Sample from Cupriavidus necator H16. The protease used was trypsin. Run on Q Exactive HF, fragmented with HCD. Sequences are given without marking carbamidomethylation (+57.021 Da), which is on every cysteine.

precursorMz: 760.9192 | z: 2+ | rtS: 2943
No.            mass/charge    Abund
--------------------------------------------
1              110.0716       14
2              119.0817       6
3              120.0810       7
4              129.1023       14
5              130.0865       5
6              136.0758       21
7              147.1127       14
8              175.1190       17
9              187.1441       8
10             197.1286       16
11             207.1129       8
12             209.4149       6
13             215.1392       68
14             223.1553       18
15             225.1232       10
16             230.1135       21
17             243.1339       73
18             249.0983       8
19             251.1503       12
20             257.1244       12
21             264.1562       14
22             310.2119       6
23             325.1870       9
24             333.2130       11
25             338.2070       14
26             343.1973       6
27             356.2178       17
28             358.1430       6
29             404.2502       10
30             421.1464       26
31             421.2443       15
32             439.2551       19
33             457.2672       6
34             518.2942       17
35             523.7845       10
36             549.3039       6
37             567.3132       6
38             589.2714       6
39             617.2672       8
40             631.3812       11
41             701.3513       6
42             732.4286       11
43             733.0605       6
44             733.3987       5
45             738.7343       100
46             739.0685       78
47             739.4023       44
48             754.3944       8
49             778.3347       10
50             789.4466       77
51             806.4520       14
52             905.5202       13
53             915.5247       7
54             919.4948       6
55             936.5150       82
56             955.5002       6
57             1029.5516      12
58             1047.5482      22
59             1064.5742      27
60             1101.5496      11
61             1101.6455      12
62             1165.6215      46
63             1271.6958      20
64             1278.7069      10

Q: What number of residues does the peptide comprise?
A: Its length is 14 residues.

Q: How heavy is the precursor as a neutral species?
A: Subtract 1.00728 from the m/z and multiply the result by 2: 1519.824 Da.

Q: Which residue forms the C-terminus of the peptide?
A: Lysine, written K.

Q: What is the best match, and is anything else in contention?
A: ELLTQFGTLNASVK
How sure: 0.99

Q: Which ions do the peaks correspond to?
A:
120.0810 → imm F
129.1023 → y1-H2O
130.0865 → y1-NH3
147.1127 → y1
215.1392 → a2
225.1232 → b2-H2O
230.1135 → int. TQ
243.1339 → b2
325.1870 → int. LTQ-H2O
333.2130 → y3
338.2070 → b3-H2O
343.1973 → int. LTQ
356.2178 → b3
404.2502 → y4
439.2551 → b4-H2O
457.2672 → b4
518.2942 → y5
523.7845 → y10-H2O(2+)
567.3132 → b5-H2O
631.3812 → y6
732.4286 → y7
789.4466 → y8
919.4948 → y9-NH3
936.5150 → y9
1047.5482 → y10-NH3
1064.5742 → y10
1165.6215 → y11
1278.7069 → y12

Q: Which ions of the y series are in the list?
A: y1, y3, y4, y5, y6, y7, y8, y9, y10, y11 and y12.

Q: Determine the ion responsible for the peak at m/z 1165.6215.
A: The ion at m/z 1165.6215 is y11, corresponding to the last 11 residues (TQFGTLNASVK), charge 1+.

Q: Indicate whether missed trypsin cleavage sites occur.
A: No, none.

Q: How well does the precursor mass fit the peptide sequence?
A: That is an error of -0.5 ppm, since the calculated m/z is 760.9196.